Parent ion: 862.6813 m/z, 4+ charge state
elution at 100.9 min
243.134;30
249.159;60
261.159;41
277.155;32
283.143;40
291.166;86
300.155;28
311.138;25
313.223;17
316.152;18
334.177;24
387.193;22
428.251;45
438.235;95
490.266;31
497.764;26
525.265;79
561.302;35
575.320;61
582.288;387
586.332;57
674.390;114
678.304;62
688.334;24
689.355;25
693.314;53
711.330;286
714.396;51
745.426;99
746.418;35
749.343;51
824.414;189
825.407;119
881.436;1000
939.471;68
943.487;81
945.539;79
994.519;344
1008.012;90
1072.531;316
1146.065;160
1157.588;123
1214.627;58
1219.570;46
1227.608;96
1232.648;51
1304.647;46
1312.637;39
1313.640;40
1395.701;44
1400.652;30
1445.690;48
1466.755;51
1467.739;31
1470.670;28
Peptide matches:
1. ALKDFVASIDATYAKQYEEFYIGLEGSFGSK (99%)
Formula: C160H235N35O50; Monoisotopic mass: 3446.6922 Da; Precursor mass error: +1.1 ppm; Matched intensity: 84%; Protein match: DNA replication licensing factor MCM3 (Mcm3, P25206); Organism: Mus musculus; Neutral mass: 3446.696 Da; Order not fixed by the main ion series: A1-K3, S8-I9, D10-T12, K15-Y17, G29-K31
Fragment annotation: 291.166 is y3; 438.235 is y4; 525.265 is y5; 582.288 is y6; 711.330 is y7; 824.414 is y8; 881.436 is y9; 994.519 is y10; 497.764 is y10++; 1157.588 is y11; 1304.647 is y12; 313.223 is b3; 428.251 is b4; 575.320 is b5; 674.390 is b6; 745.426 is b7; 945.539 is b9; 1232.648 is b12; 1395.701 is b13; 1466.755 is b14; 943.487 is b17++; 1008.012 is b18++; 1072.531 is b19++; 1146.065 is b20++; 1227.608 is b21++; 1312.637 is b23++; 693.314 is y7-H2O; 689.355 is b13-H2O++; 243.134 is internal LE; 249.159 is internal YI-CO; 277.155 is internal YI; 283.143 is internal FY-CO; 300.155 is internal IDA; 311.138 is internal FY; 316.152 is internal SID; 334.177 is internal YIG; 490.266 is internal KDFV

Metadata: The analysed material came from Mus musculus. Conditions of this sample: material: nuclear extract; extract: GFP-trap immunoprecipitate. Protein cleavage by trypsin. Peptides were fragmented with HCD and the spectra were recorded on Q Exactive HF-X.